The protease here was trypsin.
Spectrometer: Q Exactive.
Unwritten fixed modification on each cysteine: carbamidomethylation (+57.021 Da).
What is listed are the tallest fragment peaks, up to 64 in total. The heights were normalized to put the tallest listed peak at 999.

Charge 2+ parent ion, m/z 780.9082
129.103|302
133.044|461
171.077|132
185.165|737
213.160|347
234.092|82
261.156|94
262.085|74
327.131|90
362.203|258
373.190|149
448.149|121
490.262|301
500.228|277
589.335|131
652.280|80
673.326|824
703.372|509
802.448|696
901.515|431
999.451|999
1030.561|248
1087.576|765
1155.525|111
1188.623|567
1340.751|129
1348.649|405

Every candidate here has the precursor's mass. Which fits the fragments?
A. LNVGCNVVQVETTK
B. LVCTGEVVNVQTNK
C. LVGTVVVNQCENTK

B, that is, LVCTGEVVNVQTNK. The b and y ion matches total 0 for A, 13 for B and 3 for C.

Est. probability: 99%
Identified fragments: 129.103 [y1-H2O+], 133.044 [imm C(cam)], 185.165 [a2+], 213.160 [b2+], 234.092 [internal CT-CO], 261.156 [y2+], 262.085 [internal CT], 362.203 [y3+], 373.190 [b3+], 448.149 [internal CTGE], 490.262 [y4+], 589.335 [y5+], 703.372 [y6+], 802.448 [y7+], 901.515 [y8+], 1030.561 [y9+], 1087.576 [y10+], 1188.623 [y11+], 1348.649 [y12+]